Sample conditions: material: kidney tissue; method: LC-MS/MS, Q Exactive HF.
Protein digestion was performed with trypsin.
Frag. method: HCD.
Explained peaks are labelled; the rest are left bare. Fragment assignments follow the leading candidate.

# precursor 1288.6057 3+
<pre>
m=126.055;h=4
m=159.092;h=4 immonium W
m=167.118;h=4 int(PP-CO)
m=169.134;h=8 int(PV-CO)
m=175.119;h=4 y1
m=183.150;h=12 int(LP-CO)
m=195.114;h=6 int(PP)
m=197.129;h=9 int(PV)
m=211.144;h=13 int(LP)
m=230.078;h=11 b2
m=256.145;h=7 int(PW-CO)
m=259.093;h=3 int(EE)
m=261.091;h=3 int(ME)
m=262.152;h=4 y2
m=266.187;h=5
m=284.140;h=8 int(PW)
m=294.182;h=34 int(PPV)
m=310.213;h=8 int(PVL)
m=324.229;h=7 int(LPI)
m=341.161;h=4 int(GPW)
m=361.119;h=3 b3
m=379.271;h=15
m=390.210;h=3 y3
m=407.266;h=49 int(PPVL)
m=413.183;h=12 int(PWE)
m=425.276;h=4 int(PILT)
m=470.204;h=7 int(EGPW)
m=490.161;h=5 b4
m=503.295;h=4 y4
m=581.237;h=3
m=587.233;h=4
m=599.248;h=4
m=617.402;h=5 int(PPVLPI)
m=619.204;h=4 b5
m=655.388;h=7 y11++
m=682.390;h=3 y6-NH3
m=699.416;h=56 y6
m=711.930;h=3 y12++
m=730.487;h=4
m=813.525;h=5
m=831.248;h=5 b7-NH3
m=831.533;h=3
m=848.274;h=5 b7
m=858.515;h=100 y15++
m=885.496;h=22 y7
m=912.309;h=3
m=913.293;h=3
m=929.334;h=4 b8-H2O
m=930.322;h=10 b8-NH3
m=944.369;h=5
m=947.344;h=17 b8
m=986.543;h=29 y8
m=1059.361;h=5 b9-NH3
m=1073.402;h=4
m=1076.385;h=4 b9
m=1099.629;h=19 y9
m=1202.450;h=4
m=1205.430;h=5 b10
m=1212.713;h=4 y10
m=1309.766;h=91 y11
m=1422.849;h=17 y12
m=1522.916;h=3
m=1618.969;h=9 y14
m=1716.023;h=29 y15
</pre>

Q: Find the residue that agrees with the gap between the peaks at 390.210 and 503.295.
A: That is a gap of 113.085, so it matches leucine or isoleucine (L/I) (residue mass 113.084).

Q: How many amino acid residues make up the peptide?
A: The peptide has 33 residues.

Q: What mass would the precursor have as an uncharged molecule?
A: 3862.795 Da, found by subtracting 1.00728 from the m/z and multiplying the difference by 3.

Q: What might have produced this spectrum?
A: DNMEEDNVEESEEEGPWEPPVLPILTWPVLQSR [high]

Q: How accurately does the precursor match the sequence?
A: The m/z calculates to 1288.6034, so the error is +1.8 ppm.

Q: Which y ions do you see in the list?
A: y1, y2, y3, y4, y6, y7, y8, y9, y10, y11, y12, y14 and y15.

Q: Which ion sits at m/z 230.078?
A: It is b2 at m/z 230.078: the first 2 residues (DN), charge 1+.

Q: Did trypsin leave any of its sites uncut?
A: There are none.